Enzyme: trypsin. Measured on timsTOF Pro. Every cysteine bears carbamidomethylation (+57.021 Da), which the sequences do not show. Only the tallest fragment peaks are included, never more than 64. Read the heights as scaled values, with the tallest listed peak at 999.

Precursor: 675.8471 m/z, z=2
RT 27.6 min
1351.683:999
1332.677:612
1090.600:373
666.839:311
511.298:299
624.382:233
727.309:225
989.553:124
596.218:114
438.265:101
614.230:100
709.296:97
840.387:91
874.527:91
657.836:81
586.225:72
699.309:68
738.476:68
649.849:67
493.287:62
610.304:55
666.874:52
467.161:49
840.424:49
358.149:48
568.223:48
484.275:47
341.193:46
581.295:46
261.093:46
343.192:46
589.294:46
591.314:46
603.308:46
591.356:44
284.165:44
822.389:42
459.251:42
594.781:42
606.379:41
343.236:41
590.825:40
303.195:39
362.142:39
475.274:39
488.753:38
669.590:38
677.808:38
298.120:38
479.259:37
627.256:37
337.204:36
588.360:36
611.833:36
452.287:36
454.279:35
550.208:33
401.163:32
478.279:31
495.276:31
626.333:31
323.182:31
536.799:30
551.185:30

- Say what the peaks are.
  341.193 [y3 +GHK]; 454.279 [y4 +L]; 511.298 [y5 +G]; 624.382 [y6 +I]; 874.527 [y8 +HL]; 989.553 [y9 +D]; 495.276 [y9++]; 1090.600 [y10 +T]; 261.093 [b2 +EM]; 362.142 [b3 +T]; 614.230 [b5 +DH]; 727.309 [b6 +L]; 840.387 [b7 +I]; 323.182 [y3-H2O]; 536.799 [y10-H2O++]; 596.218 [b5-H2O]; 709.296 [b6-H2O]; 822.389 [b7-H2O]; 586.225 [a5]; 699.309 [a6]; 666.839 [p-H2O++]; 479.259 [int DHLI]

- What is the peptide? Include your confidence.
  EMTDHLIGLGHK (99%)

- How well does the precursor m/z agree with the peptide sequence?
  The theoretical value, m/z 675.8454, yields a relative error of +2.6 ppm.

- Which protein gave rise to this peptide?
  SalR-family ligand-binding transcriptional regulator (CCNA_02401, A0A0H3CAD0), residues 180 to 191.

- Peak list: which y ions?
  y3, y4, y5, y6, y8, y9 and y10.

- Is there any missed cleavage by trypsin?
  The peptide contains none.